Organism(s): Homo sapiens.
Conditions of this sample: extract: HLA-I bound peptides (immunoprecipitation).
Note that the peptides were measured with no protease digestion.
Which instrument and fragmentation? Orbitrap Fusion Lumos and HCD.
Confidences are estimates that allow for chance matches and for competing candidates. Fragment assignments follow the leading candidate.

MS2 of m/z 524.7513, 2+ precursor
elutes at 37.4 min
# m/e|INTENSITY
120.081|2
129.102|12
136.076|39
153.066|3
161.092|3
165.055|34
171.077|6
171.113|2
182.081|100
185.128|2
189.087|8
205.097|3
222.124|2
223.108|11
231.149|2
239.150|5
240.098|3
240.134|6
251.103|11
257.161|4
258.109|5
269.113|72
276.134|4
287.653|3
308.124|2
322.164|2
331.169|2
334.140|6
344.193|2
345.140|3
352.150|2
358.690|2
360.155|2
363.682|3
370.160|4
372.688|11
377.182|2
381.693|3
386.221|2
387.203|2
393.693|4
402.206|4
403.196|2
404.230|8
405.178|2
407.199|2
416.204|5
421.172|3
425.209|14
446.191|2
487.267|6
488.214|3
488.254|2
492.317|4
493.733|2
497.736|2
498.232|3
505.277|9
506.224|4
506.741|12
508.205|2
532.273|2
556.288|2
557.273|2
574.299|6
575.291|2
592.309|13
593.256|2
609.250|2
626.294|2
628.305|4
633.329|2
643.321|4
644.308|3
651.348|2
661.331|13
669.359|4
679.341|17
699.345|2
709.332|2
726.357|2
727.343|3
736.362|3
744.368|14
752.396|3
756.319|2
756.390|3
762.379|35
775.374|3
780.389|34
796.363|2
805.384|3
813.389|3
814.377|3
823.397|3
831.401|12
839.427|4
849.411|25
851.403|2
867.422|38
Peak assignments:
m/z 182.081: y1 +Y
m/z 269.113: y2 +S
m/z 370.160: y3 +T
m/z 257.161: b2 +KQ
m/z 404.230: b3 +F
m/z 505.277: b4 +T
m/z 592.309: b5 +S
m/z 679.341: b6 +S
m/z 780.389: b7 +T
m/z 867.422: b8 +S
m/z 251.103: y2-H2O
m/z 352.150: y3-H2O
m/z 239.150: b2-H2O
m/z 240.134: b2-NH3
m/z 386.221: b3-H2O
m/z 387.203: b3-NH3
m/z 487.267: b4-H2O
m/z 488.254: b4-NH3
m/z 574.299: b5-H2O
m/z 287.653: b5-H2O++
m/z 661.331: b6-H2O
m/z 331.169: b6-H2O++
m/z 762.379: b7-H2O
m/z 381.693: b7-H2O++
m/z 849.411: b8-H2O
m/z 425.209: b8-H2O++
m/z 651.348: a6
m/z 752.396: a7
m/z 839.427: a8
m/z 161.092: int TS-CO
m/z 171.077: int TS-H2O
m/z 189.087: int TS
m/z 276.134: int QF
m/z 377.182: int QFT
m/z 120.081: immonium F
m/z 136.076: immonium Y
Assignment: KQFTSSTSY
Confidence: 99%
Mods: none | Mass error: +0.7 ppm | Explained intensity: 66% | Cleavages seen: 7 of 8 | Species: Homo sapiens